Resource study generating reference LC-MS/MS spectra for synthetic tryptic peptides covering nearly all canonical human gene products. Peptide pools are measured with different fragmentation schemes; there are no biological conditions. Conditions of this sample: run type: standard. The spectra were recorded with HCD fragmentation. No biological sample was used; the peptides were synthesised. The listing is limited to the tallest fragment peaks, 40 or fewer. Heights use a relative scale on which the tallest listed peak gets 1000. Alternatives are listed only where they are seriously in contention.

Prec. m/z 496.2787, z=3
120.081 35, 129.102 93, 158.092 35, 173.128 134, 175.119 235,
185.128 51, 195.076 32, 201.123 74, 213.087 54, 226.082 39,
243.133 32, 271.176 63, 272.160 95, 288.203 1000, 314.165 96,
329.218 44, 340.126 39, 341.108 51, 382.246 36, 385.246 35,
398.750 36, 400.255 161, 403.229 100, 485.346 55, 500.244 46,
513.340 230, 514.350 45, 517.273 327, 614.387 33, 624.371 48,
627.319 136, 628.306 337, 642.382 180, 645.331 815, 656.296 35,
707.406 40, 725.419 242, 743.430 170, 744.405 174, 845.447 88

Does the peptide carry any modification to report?
No, there is none to report.

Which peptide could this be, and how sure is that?
1) KSLALETVQNDLR | very high

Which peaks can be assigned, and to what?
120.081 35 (none), 129.102 93 (none), 158.092 35 (y1-NH3+), 173.128 134 (int(SL-CO)), 175.119 235 (y1+),
185.128 51 (int(LA)), 195.076 32 (none), 201.123 74 (int(SL)), 213.087 54 (none), 226.082 39 (none),
243.133 32 (int(LE)), 271.176 63 (y2-NH3+), 272.160 95 (int(SLA)), 288.203 1000 (y2+), 314.165 96 (y5-H2O++),
329.218 44 (b3+), 340.126 39 (none), 341.108 51 (none), 382.246 36 (b4-H2O+), 385.246 35 (int(SLAL)),
398.750 36 (none), 400.255 161 (b4+), 403.229 100 (y3+), 485.346 55 (a5+), 500.244 46 (y4-NH3+),
513.340 230 (b5+), 514.350 45 (none), 517.273 327 (y4+), 614.387 33 (a6+), 624.371 48 (b6-H2O+),
627.319 136 (y5-H2O+), 628.306 337 (y5-NH3+), 642.382 180 (b6+), 645.331 815 (y5+), 656.296 35 (none),
707.406 40 (none), 725.419 242 (b7-H2O+), 743.430 170 (b7+), 744.405 174 (y6+), 845.447 88 (y7+)

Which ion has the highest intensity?
m/z 288.203: y2+, the last 2 residues (LR), charge 1+.

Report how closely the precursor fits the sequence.
Taking 496.2790 as the calculated m/z, the error equals -0.6 ppm.

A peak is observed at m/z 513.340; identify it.
The peak at m/z 513.340 belongs to b5+, i.e. the first 5 residues (KSLAL), charge 1+.

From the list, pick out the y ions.
y1, y2, y3, y4, y5, y6 and y7.